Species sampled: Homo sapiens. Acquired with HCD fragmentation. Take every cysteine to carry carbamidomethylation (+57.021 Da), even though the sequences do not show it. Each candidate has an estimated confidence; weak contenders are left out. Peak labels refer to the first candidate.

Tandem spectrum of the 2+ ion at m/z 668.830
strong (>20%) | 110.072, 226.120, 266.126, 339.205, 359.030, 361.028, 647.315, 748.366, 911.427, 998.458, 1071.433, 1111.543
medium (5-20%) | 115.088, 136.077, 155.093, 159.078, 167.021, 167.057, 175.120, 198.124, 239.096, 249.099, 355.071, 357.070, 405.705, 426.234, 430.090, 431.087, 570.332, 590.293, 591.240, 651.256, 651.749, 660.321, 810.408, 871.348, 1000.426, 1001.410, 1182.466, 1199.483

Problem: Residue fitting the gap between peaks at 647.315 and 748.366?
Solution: Spacing 101.051 -> threonine (T), residue mass 101.048.

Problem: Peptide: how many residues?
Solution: 13 residues long.

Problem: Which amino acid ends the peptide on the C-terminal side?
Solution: That is arginine (R).

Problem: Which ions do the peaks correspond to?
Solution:
136.077	immonium Y
159.078	internal TG
175.120	y1
198.124	a2
226.120	b2
339.205	b3
426.234	b4
590.293	y6
647.315	y7
660.321	precursor-NH3++
748.366	y8
911.427	y9
998.458	y10
1111.543	y11

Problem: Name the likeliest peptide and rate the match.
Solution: PQISYTGPSSSGR
Assignment confidence: 0.99
Alternative assignments: -

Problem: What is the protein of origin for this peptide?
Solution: Cytoplasmic protein NCK2 (NCK2, O43639), residues 267 to 279.